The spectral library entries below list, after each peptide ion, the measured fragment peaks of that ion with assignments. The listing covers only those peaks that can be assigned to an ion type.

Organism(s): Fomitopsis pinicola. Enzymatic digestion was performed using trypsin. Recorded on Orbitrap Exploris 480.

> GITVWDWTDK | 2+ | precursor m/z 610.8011
x=129.102 y=253 = y1-H2O
x=143.118 y=999 = a2
x=147.113 y=142 = y1
x=159.091 y=252 = imm. W
x=171.113 y=322 = b2
x=173.128 y=460 = internal TV-CO
x=183.113 y=54 = internal TV-H2O
x=201.125 y=146 = internal TV
x=244.164 y=50 = a3
x=254.149 y=384 = b3-H2O
x=262.139 y=114 = y2
x=272.161 y=227 = b3
x=302.113 y=109 = internal WD
x=353.216 y=111 = b4-H2O
x=363.188 y=198 = y3
x=401.183 y=67 = internal VWD
x=549.265 y=281 = y4
x=664.292 y=257 = y5
x=850.370 y=746 = y6
x=949.442 y=181 = y7
x=1050.496 y=191 = y8
Assignment confidence: 99%

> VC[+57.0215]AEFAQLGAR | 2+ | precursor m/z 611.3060
x=120.081 y=118 = imm. F
x=133.043 y=86 = imm. C(cam)
x=175.119 y=157 = y1
x=204.081 y=87 = internal C[+57.0215]A-CO
x=232.076 y=128 = internal C[+57.0215]A
x=232.112 y=162 = a2
x=260.106 y=402 = b2
x=303.177 y=75 = y3
x=331.145 y=89 = b3
x=361.116 y=96 = internal C[+57.0215]AE
x=416.264 y=78 = y4
x=544.315 y=114 = y5
x=615.355 y=299 = y6
x=762.431 y=425 = y7
x=891.468 y=469 = y8
x=962.505 y=999 = y9
x=1122.518 y=75 = y10
Assignment confidence: 99%

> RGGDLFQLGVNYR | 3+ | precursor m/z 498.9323
x=120.081 y=999 = imm. F
x=136.075 y=141 = imm. Y
x=175.118 y=335 = y1
x=386.179 y=341 = b4
x=452.226 y=107 = y3
x=608.315 y=576 = y5
x=646.334 y=173 = b6
x=721.408 y=220 = y6
x=774.395 y=186 = b7
Assignment confidence: 99%

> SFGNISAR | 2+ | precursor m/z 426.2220
x=120.081 y=336 = imm. F
x=158.093 y=53 = y1-NH3
x=172.073 y=36 = internal GN
x=173.129 y=166 = internal IS-CO
x=175.119 y=132 = y1
x=201.124 y=24 = internal IS
x=207.113 y=999 = a2
x=235.107 y=108 = b2
x=246.157 y=34 = y2
x=316.162 y=28 = y3-NH3
x=333.187 y=115 = y3
x=446.270 y=90 = y4
x=560.316 y=71 = y5
x=617.336 y=741 = y6
Assignment confidence: 99%